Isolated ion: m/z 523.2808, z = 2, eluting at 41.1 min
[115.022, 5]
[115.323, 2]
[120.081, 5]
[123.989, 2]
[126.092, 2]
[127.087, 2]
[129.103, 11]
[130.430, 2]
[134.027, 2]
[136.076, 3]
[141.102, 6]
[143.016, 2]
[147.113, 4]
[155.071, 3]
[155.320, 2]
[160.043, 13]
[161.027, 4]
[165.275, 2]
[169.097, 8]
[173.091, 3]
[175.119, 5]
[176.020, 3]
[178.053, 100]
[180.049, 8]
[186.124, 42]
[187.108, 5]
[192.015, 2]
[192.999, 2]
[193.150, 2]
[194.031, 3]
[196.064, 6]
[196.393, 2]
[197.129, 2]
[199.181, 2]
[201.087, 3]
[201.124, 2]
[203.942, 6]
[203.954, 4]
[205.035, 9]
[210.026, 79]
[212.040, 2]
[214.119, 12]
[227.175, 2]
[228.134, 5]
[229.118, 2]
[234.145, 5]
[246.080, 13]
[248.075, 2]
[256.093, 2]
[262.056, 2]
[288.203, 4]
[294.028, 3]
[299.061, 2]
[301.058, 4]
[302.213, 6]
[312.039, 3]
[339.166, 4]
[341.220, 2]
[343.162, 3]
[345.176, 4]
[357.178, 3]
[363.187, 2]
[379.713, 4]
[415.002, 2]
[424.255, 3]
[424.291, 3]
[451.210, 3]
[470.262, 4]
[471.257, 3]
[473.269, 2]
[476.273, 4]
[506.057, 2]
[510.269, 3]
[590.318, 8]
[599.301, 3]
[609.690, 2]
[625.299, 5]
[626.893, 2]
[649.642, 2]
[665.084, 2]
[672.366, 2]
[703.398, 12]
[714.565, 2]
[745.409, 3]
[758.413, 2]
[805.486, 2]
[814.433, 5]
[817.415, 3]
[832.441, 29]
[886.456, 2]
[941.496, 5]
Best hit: NVEINLESK
Match probability: 0.99
Calculated monoisotopic mass: 1044.5451 Da; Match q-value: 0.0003; Protein: Telomere-associated protein RIF1 (RIF1, Q5UIP0); Position in protein: 1377-1385; Protein's organism: Homo sapiens; Neutral mass: 1044.547 Da; Order taken from the database: N1-V2
Fragment ions: {"147.113": "y1", "234.145": "y2", "363.187": "y3", "476.273": "y4", "590.318": "y5", "703.398": "y6", "832.441": "y7", "214.119": "b2", "343.162": "b3", "129.103": "y1-H2O", "345.176": "y3-H2O", "814.433": "y7-H2O", "186.124": "a2", "339.166": "int. EIN-H2O", "341.220": "int. INL", "357.178": "int. EIN", "470.262": "int. EINL"}

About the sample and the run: Source species: Homo sapiens. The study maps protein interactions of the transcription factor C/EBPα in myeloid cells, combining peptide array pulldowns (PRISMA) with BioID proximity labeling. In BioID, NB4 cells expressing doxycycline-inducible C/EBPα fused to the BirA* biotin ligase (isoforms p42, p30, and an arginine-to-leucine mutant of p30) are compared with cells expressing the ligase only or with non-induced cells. The sample: strain: NB4; material: cells; genotype: BirA* ligase only (control); extract: neutravidin pulldown of biotinylated proteins; method: BioID, label-free DDA, Q Exactive HF-X. Digestion was done with trypsin. The fragmentation method was HCD.